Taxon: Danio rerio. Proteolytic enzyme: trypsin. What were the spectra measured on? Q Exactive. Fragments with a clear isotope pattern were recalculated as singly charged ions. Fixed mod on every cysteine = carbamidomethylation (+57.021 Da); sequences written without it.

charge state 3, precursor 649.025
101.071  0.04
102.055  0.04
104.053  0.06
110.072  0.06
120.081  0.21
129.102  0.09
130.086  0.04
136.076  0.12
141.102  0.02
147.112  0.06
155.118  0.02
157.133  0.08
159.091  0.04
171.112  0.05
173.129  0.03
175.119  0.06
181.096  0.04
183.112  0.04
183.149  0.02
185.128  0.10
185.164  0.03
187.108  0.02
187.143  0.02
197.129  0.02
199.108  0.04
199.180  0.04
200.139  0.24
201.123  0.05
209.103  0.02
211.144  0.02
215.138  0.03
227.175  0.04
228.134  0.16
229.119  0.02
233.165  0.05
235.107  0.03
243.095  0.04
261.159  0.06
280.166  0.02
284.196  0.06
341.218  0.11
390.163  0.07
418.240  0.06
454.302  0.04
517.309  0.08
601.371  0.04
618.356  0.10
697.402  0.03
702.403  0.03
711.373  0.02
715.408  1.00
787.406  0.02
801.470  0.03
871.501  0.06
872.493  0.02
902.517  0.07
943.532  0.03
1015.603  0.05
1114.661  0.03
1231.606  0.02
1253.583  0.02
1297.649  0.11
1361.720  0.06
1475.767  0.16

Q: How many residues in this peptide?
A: It contains 19 residues.

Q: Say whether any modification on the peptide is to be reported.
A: None.

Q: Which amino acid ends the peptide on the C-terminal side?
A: The residue is arginine (R).

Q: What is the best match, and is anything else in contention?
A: {"NIILFLGDGMGVPTVTAAR": "99%"}

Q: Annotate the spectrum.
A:
715.408	y7
200.139	a2
120.081	imm F
228.134	b2
341.218	b3
618.356	y6
517.309	y5
418.240	y4
175.119	y1
871.501	y9
104.053	imm M
261.159	internal LF
233.165	internal LF-CO
171.112	internal LG
201.123	internal TV
199.180	internal II-CO
199.108	internal PT
227.175	internal II
454.302	b4
601.371	b5
181.096	internal PT-H2O
183.112	internal TV-H2O
173.129	internal TV-CO
697.402	y7-H2O
943.532	b9
1231.606	y13
197.129	internal VP